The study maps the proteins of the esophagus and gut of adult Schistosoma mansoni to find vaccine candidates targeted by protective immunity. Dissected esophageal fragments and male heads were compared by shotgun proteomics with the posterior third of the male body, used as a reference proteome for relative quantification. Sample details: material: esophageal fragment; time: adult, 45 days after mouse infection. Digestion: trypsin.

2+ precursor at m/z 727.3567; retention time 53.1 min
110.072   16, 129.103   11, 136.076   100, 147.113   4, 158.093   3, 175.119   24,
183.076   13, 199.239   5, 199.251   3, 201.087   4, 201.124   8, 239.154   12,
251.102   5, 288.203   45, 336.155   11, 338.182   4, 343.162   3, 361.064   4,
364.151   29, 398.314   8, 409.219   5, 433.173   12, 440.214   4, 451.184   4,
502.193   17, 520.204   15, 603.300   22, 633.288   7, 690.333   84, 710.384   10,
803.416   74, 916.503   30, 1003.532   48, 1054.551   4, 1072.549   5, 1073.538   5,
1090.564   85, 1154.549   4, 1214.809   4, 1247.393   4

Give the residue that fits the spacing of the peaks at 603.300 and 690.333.
The difference is 87.033, which corresponds to serine (S), residue mass 87.032.

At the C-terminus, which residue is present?
The residue is arginine (R).

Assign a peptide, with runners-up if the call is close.
[Acetyl]-SAYSSLLSGHAYR
Probability correct: 0.99

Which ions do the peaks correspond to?
110.072 is imm H, 136.076 is imm Y, 158.093 is y1-NH3, 175.119 is y1, 183.076 is b2-H2O, 201.087 is b2, 201.124 is SL internal, 251.102 is YS internal, 336.155 is a3, 338.182 is y2, 364.151 is b3, 409.219 is y3, 433.173 is b4-H2O, 451.184 is b4, 520.204 is b5-H2O, 603.300 is y5, 633.288 is b6-H2O, 690.333 is y6, 803.416 is y7, 916.503 is y8, 1003.532 is y9, 1072.549 is y10-H2O, 1073.538 is y10-NH3, 1090.564 is y10